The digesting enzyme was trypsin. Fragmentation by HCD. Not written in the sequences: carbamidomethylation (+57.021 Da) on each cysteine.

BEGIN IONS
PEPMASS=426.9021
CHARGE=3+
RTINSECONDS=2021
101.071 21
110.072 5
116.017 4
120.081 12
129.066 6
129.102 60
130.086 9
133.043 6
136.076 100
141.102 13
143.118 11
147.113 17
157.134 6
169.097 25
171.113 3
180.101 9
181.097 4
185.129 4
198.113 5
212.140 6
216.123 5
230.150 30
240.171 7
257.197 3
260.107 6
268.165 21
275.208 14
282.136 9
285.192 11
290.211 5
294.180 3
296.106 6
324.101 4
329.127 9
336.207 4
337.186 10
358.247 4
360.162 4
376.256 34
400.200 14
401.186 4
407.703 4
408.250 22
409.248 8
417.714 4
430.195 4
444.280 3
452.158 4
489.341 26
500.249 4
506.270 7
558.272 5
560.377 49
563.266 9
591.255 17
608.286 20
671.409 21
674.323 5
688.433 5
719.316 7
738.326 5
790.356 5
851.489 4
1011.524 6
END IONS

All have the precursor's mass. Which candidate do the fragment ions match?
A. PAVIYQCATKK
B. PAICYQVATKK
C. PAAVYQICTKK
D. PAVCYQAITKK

(D)
A count of matched b and y ions gives 7 for A, 4 for B, 4 for C and 14 for D.

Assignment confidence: almost certain, 99%
Annotation:
101.071 imm Q
129.102 y1-H2O
130.086 y1-NH3
133.043 imm C(cam)
136.076 imm Y
141.102 a2
143.118 int AV-CO
147.113 y1
157.134 int AI-CO
169.097 b2
171.113 int AV
185.129 int AI
212.140 int TK-H2O
230.150 int TK
240.171 a3
257.197 y2-H2O
260.107 int VC
268.165 b3
275.208 y2
296.106 int CY-CO
324.101 int CY
336.207 y6-NH3^2
358.247 y3-H2O
376.256 y3
452.158 int CYQ
489.341 y4
506.270 y8^2
560.377 y5
563.266 a5
591.255 b5
671.409 y6-NH3
688.433 y6
719.316 b6
790.356 b7
851.489 y7
1011.524 y8